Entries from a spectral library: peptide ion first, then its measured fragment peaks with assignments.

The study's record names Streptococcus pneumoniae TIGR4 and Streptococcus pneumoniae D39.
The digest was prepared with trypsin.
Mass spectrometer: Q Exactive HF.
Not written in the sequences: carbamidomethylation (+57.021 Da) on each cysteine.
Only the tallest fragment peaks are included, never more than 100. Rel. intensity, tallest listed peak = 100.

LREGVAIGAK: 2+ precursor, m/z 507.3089
70.6202 3
72.0815 8 imm V
84.0812 64 imm K-NH3
86.0975 65 imm L/I
88.0399 3
101.0887 8
110.0716 6
115.0862 2
129.1007 98 y1-H2O
130.0874 84 y1-NH3
136.0772 3
147.1128 100 y1
157.1345 4
171.1121 8 int VA
175.1182 3
187.1085 11
199.1048 3
200.1400 10 y2-H2O
201.1234 5 y2-NH3
218.1500 38 y2
219.1500 5
221.2015 6
240.1354 6
253.1651 22 b2-NH3
254.1720 4
264.1706 4
270.1930 10 b2
275.1710 63 y3
299.6861 10 y7-NH3++
345.2141 4
356.2309 3
357.1757 3 int EGVA
384.7404 4
388.2605 12 y4
398.7415 3 b8++
399.2334 6 b3
439.2305 5 b4-NH3
442.2559 6 y9-NH3++
456.2576 4 b4
459.2936 8 y5
498.2998 5 precursor-H2O++
498.8010 7 precursor-NH3++
527.3265 13 a5
528.3370 3
538.3041 4 b5-NH3
555.3162 18 b5
556.3124 6
598.3692 19 a6
615.3707 3 y7
626.3599 59 b6
683.3833 5
711.4515 23 a7
739.4450 11 b7
740.4374 5
744.4200 6 y8
768.4669 6 a8
796.4684 28 b8
839.5064 30 a9
867.4991 13 b9
884.5368 4
885.5125 5
Est. probability: 99%

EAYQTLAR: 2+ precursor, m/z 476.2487
70.0661 2
72.0812 2
74.0609 2 imm T
84.0623 4
86.0969 6 imm L/I
101.0715 2 imm Q
102.0549 1 a1
114.0662 2
115.0860 1
129.1024 3
136.0756 15 imm Y
147.1128 3
158.0922 4 y1-NH3
173.1047 5
175.1188 14 y1
181.0990 1
183.0766 1 b2-H2O
186.1245 2
187.1071 1
201.1057 4
204.1352 2
207.1144 1
210.0258 4
222.1828 1
229.1277 8 y2-NH3
246.1558 100 y2
292.1282 2 int YQ
295.5962 1
301.1537 1
345.1582 3
359.2538 1
457.2577 1
458.2400 4
460.2877 7 y4
571.3236 2 y5-NH3
588.3489 3 y5
Est. probability: 95%

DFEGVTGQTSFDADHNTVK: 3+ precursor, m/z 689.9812
147.1131 7 y1
159.0765 6 int TG
169.0605 6 int EG-H2O
171.0777 4 int TS-H2O
172.0765 6
175.0880 12
186.0887 6 int GQ
187.0702 5 int EG
189.0876 4 int TS
190.0921 4
217.0909 6
218.0805 4
221.9241 4
235.1072 100 a2
240.1367 5
258.1439 5 int GVT
263.1021 20 b2
287.1369 5 int TGQ
373.2067 9
461.2706 6 y4
487.2467 5
598.3262 15 y5
599.3216 5
635.2881 4
673.2943 6 y12-NH3++
681.8467 4
713.3483 6 y6
784.3947 9 y7
785.4281 5
899.4329 13 y8
1046.4896 9 y9
1047.5182 5
1048.4357 5
1133.5104 16 y10
1216.5571 4 y11-H2O
1234.5605 13 y11
1235.5485 8
Est. probability: 99%